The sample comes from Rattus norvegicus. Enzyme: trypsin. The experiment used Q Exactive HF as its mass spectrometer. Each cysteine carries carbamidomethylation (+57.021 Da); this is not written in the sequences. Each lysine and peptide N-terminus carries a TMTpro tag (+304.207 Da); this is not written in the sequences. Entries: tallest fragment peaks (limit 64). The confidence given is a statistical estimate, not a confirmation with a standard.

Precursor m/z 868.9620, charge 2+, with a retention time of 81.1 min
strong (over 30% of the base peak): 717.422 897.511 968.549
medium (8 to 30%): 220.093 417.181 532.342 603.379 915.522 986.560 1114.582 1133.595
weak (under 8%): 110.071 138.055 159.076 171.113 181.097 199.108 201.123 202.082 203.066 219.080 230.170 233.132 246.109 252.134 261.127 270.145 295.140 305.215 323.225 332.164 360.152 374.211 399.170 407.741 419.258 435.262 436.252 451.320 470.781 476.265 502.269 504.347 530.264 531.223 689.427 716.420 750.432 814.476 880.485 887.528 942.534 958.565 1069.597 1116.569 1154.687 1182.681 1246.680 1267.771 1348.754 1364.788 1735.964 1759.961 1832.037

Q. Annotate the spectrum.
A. y2+ at 220.09, b1+ at 419.26, b2+ at 532.34, b3+ at 603.38, b4+ at 717.42, b5+ at 814.48, b6+ at 915.52, b7+ at 986.56, b8+ at 1133.60, b9+ at 1246.68, y2-H2O+ at 202.08, y2-NH3+ at 203.07, y4-H2O+ at 360.15, b6-H2O+ at 897.51, b7-H2O+ at 968.55, b8-CH4SO+ at 1069.60, b8-NH3+ at 1116.57, b9-CH4SO+ at 1182.68, a2+ at 504.35, a4+ at 689.43, a6+ at 887.53, a7+ at 958.57, internal-SA at 159.08, internal-PT-CO at 171.11, internal-PT-H2O at 181.10, internal-PT at 199.11, internal-LS at 201.12, internal-AM(ox) at 219.08, internal-M(ox)L-CO at 233.13, internal-SAS at 246.11, internal-PTA-H2O at 252.13, internal-M(ox)L at 261.13, internal-PTA at 270.15, internal-AM(ox)L at 332.16, internal-M(ox)LL at 374.21, internal-PTAM(ox) at 417.18, internal-PTAM(ox)L at 530.26, whole tag at 305.22

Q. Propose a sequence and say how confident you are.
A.
1. NIANPTAM(ox)LLSASN - 0.99

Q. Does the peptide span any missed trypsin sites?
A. None.